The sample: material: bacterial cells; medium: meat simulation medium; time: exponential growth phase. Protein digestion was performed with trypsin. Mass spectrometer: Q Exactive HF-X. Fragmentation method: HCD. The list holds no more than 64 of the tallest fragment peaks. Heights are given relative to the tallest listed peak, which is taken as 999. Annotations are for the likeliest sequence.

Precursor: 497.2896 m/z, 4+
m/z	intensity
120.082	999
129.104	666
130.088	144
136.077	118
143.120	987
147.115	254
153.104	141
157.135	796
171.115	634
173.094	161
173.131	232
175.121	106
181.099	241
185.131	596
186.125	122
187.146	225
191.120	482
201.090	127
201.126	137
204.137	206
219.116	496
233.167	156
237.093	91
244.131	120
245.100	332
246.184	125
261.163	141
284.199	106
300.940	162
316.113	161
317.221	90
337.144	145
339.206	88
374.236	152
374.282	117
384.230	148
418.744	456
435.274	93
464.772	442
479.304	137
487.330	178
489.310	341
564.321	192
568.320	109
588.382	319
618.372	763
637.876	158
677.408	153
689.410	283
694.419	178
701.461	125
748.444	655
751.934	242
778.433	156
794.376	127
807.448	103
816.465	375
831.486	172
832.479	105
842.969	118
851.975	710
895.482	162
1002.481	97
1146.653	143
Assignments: y1-H2O 129.10 | y1-NH3 130.09 | y1 147.12 | a2 157.14 | b2 185.13 | y2 246.18 | b3 284.20 | y3 374.28 | y4 489.31 | y15+++ 568.32 | y5 588.38 | y11++ 637.88 | y12++ 694.42 | y6 701.46 | y13++ 751.93 | y14-H2O++ 807.45 | y15-H2O++ 842.97 | y15++ 851.98 | y10 1146.65
Leading candidate: LAVAEDIKTTQDLVDKVK
Posterior probability: 99%
Modified residues: none | Theoretical neutral mass: 1985.1045 Da | Backbone bonds with an ion: 12 of 17 | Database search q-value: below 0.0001 | Measured neutral mass: 1985.129 Da